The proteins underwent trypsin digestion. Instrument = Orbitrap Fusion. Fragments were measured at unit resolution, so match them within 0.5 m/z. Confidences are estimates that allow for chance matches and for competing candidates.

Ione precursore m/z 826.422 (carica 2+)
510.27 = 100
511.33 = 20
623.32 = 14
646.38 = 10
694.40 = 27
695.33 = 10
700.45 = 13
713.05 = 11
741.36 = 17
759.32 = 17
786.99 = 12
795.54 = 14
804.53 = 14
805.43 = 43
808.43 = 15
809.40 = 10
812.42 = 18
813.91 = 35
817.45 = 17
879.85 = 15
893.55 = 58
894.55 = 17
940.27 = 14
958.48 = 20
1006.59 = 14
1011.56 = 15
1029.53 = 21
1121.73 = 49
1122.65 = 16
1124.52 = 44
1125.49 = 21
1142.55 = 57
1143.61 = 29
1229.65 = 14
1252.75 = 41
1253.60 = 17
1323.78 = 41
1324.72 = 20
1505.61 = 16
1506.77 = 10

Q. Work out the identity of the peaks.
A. 510.27: y4; 623.32: y5 +I; 694.40: y6 +A; 893.55: y8 +AQ; 1006.59: y9 +L; 1121.73: y10 +D; 1252.75: y11 +M; 1323.78: y12 +A; 646.38: b7; 759.32: b8 +L; 958.48: b10 +AQ; 1029.53: b11 +A; 1142.55: b12 +I; 1229.65: b13 +S; 1505.61: b15 +EF; 804.53: y7-H2O; 805.43: y7-NH3; 741.36: b8-H2O; 812.42: b9-H2O; 1011.56: b11-H2O; 1124.52: b12-H2O; 817.45: precursor-H2O++; 511.33: y4 isotope; 695.33: y6 isotope; 894.55: y8 isotope; 1122.65: y10 isotope; 1125.49: b12-H2O isotope; 1143.61: b12 isotope; 1253.60: y11 isotope; 1324.72: y12 isotope; 1506.77: b15 isotope

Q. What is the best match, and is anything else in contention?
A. AGTVAMDLAQAISEFK, 0.99

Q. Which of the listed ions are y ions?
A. y4, y5, y6, y8, y9, y10, y11 and y12.

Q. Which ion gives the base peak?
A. m/z 510.27, ion y4, the last 4 residues (SEFK), charge 1+.

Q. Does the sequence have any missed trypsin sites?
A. No missed sites.